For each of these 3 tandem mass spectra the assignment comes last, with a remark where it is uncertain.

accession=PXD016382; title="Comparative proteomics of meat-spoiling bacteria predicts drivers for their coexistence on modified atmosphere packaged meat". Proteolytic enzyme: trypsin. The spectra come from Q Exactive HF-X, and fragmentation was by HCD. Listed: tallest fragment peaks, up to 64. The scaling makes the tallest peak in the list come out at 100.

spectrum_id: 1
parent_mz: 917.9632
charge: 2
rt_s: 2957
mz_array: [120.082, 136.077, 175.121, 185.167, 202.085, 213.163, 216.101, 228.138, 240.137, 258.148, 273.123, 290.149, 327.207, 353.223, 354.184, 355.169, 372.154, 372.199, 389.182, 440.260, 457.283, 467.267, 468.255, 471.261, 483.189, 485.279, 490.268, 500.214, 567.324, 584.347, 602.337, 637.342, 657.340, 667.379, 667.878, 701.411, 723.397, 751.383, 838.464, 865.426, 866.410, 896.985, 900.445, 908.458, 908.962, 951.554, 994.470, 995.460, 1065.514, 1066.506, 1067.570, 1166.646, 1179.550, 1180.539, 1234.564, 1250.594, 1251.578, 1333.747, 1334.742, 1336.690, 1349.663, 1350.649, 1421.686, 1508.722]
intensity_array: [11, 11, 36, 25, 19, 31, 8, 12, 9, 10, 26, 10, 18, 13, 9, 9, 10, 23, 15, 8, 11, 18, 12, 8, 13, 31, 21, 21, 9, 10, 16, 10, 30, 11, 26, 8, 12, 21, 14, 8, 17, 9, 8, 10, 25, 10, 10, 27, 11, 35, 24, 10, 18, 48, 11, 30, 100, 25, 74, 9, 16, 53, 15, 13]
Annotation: 120.08 -> F immonium; 175.12 -> y1; 185.17 -> a2; 202.09 -> int(NS); 213.16 -> b2; 228.14 -> int(LN); 240.14 -> int(SAV-H2O); 258.15 -> int(SAV); 273.12 -> y2-NH3; 290.15 -> y2; 327.21 -> b3; 457.28 -> a5; 467.27 -> b5-H2O; 468.26 -> b5-NH3; 485.28 -> b5; 490.27 -> y4; 567.32 -> b6-NH3; 584.35 -> b6; 637.34 -> y5; 751.38 -> y6; 866.41 -> y7; 908.96 -> parent-H2O++; 995.46 -> y8; 1180.54 -> y10; 1251.58 -> y11; 1350.65 -> y12; 1421.69 -> y13; 1508.72 -> y14
Proposed peptide: VLNSAVANAEN[Deamidated]NFSLDR - likely; VLNSAVAN[Deamidated]AENNFSLDR - long shot
Too few site-determining ions to place the modification firmly.
Species: Leuconostoc gelidum | Observed mass: 1833.912 Da

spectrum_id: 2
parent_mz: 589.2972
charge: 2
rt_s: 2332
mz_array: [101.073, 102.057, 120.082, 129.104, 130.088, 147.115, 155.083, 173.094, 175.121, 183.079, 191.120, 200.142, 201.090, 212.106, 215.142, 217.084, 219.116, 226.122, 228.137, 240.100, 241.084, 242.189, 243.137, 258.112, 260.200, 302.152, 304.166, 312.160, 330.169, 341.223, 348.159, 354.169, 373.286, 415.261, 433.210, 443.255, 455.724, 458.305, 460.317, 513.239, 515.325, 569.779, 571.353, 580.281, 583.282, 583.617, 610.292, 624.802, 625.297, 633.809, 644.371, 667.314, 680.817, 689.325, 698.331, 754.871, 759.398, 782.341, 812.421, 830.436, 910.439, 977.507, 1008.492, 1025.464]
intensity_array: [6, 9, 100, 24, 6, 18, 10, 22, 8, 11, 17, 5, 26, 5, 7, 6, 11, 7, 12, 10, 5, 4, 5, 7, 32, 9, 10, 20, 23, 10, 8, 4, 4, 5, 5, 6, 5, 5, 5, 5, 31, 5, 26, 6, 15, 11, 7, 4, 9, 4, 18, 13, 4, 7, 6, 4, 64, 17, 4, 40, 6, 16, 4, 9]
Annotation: 102.06 -> a1; 120.08 -> F immonium; 129.10 -> y1-H2O; 130.09 -> y1-NH3; 147.12 -> y1; 155.08 -> int(GP); 173.09 -> a2; 183.08 -> b2-H2O; 191.12 -> int(AF-CO); 201.09 -> b2; 215.14 -> int(TL); 219.12 -> int(AF); 242.19 -> y2-H2O; 260.20 -> y2; 348.16 -> b3; 458.31 -> y4; 515.33 -> y5; 644.37 -> y6; 759.40 -> y7; 812.42 -> y8-H2O; 830.44 -> y8; 977.51 -> y9
Proposed peptide: EAFAN[Deamidated]EGPTLK - near certain
Species: Leuconostoc gelidum | Observed mass: 1176.580 Da

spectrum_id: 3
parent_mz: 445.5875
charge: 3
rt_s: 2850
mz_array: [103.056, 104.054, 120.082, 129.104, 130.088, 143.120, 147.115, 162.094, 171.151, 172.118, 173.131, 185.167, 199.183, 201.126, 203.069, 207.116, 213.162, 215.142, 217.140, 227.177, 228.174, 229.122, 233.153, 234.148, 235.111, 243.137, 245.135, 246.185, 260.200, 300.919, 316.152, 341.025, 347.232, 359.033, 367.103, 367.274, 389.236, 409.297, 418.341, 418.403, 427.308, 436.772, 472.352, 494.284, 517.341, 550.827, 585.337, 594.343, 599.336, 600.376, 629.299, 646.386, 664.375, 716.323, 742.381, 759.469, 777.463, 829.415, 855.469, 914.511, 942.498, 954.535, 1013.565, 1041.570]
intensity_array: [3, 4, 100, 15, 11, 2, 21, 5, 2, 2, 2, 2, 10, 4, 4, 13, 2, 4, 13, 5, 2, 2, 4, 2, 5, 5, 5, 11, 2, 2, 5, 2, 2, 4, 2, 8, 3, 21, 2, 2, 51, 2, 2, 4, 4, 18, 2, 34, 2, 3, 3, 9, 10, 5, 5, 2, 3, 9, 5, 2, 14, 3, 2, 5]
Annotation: 120.08 -> F immonium; 129.10 -> y1-H2O; 130.09 -> y1-NH3; 147.12 -> y1; 173.13 -> int(SL-CO); 185.17 -> int(IV-CO); 199.18 -> int(LI-CO); 201.13 -> int(SL); 207.12 -> a2; 213.16 -> int(IV); 227.18 -> int(LI); 228.17 -> y2-H2O; 229.12 -> int(LD); 235.11 -> b2; 246.19 -> y2; 316.15 -> int(SLD); 436.77 -> y7++; 472.35 -> y4; 494.28 -> y8++; 550.83 -> y9++; 585.34 -> y10-H2O++; 594.34 -> y10++
Proposed peptide: FSLDREDLIVK - near certain
Species: Leuconostoc gelidum | Observed mass: 1333.741 Da | Specificity: one end was not made by the enzyme